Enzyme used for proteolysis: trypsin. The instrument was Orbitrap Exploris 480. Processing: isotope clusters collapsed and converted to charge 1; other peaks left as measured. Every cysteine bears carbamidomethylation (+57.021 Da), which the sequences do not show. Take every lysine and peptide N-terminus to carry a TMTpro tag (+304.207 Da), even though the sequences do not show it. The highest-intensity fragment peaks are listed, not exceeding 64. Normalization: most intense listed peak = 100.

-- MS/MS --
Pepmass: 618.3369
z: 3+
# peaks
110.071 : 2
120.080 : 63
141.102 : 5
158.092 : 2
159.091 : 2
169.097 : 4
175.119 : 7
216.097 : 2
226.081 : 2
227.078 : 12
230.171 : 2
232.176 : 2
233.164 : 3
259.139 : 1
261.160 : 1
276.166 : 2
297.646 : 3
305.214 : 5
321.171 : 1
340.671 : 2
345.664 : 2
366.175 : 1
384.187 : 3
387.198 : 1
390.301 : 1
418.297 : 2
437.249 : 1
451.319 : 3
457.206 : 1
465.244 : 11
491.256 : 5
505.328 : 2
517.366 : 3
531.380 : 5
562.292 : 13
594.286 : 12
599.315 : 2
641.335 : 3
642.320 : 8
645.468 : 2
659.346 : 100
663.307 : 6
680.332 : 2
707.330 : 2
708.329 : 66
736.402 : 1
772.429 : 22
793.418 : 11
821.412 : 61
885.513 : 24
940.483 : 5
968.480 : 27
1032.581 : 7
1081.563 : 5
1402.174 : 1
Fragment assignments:
F immonium 120.080
int. PA-28 141.102
y1-17 158.092
int. PA 169.097
y1 175.119
int. SQ 216.097
int. LF-28 233.164
y2-17 259.139
int. LF 261.160
y2 276.166
intact tag 305.214
y6-18^2 321.171
int. PASQ 384.187
y3-17 387.198
a1 437.249
b1 465.244
y4 491.256
y5 562.292
b2 594.286
y6-18 641.335
y6-17 642.320
y6 659.346
a3 680.332
b3 708.329
y7 772.429
a4 793.418
b4 821.412
y8 885.513
a5 940.483
b5 968.480
y9 1032.581
b6 1081.563
Peptide call: CENLFILPASQTR (very high)
Precursor mass error: +2.8 ppm; Share of listed intensity explained: 89%; Cleavages seen: 11 of 12; Measured neutral mass: 1851.989 Da; Order not fixed by the main ion series: S10-Q11